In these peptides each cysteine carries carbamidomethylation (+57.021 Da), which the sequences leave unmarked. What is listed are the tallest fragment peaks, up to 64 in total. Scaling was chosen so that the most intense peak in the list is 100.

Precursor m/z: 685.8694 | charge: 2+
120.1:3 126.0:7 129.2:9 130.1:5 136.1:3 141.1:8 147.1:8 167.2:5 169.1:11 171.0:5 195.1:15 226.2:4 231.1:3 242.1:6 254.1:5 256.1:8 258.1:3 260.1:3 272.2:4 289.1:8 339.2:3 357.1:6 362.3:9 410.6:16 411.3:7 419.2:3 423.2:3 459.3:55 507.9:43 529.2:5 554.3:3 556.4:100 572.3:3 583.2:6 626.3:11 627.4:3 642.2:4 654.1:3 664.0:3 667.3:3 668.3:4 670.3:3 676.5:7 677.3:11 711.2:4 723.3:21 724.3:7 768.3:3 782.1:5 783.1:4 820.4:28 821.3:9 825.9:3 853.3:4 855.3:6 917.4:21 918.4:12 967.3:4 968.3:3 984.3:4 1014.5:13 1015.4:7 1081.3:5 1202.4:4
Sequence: TSAPPPPPPPPSTK
Confidence: 99%
PTMs: none; Precursor mass error: +0.1 ppm; Bond coverage: 8 of 13; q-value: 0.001; From protein: Uncharacterized protein, isoform B (Dmel\CG10600, B7YZX6); Protein positions: 1298-1311; Taxon: Drosophila melanogaster; Observed mass: 1369.724 Da; Stretches of unproven order: T1-A3, P10-T13
Assigned peaks: y11 2+ = 556.4 | y9 2+ = 459.3 | y10 2+ = 507.9 | y8 = 820.4 | y7 = 723.3 | y9 = 917.4 | y8 2+ = 410.6 | y10 = 1014.5 | y9 isotope = 918.4 | y6 = 626.3 | y7 2+ = 362.3 | y8 isotope = 821.3 | y1-H2O = 129.2 | y1 = 147.1 | y7 isotope = 724.3 | y10 isotope = 1015.4 | b4 = 357.1 | b3-H2O = 242.1 | b2-H2O = 171.0 | y5 = 529.2 | b3 = 260.1 | y2-NH3 = 231.1 | b4-H2O = 339.2 | y6 isotope = 627.4

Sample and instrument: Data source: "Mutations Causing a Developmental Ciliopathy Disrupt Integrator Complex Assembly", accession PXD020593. The study covers Drosophila melanogaster and Homo sapiens. Digested with trypsin. Instrument of acquisition: Orbitrap Fusion. Fragments were measured at unit resolution, so match them within 0.5 m/z.